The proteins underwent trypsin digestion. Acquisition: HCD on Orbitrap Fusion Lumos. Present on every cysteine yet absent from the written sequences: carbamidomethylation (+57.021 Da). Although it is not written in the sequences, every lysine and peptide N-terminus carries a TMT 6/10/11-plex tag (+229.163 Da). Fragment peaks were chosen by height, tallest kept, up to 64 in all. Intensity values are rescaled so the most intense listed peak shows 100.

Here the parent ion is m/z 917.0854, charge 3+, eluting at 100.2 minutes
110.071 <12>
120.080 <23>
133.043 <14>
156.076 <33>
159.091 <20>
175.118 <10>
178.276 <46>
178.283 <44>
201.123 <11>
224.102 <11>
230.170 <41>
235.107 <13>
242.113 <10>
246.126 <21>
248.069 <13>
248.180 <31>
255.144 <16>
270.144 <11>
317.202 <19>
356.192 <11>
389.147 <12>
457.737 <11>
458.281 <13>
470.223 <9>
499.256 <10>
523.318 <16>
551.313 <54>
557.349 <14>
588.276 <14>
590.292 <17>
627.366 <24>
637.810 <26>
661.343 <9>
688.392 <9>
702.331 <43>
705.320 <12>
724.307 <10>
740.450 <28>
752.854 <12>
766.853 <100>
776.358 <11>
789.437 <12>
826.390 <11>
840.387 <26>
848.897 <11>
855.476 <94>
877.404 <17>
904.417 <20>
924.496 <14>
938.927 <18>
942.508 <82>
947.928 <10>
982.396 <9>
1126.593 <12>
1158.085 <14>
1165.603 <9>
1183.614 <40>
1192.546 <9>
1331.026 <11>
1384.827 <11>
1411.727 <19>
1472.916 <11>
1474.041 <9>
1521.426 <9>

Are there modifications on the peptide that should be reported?
Nope.

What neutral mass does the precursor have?
2748.234 Da [(m/z − 1.00728) × 3].

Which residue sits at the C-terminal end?
F = phenylalanine.

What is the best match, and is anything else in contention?
- SPHPHETCVEEFQSLTSCLDF: 0.99

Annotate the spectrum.
mz,ion
110.071,imm(H)
120.080,imm(F)
133.043,imm(C(cam))
230.170,whole tag
317.202,b1
389.147,int CVE
457.737,b6++
499.256,b7-H2O++
523.318,a3
551.313,b3
588.276,b8++
637.810,b9++
702.331,b10++
724.307,int PHETCV
766.853,b11++
840.387,b12++
904.417,b13++
938.927,b14-H2O++
947.928,b14++

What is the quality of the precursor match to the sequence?
A theoretical m/z of 917.0860 puts the error at -0.7 ppm.

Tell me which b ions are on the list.
b1, b3, b6, b8, b9, b10, b11, b12, b13 and b14.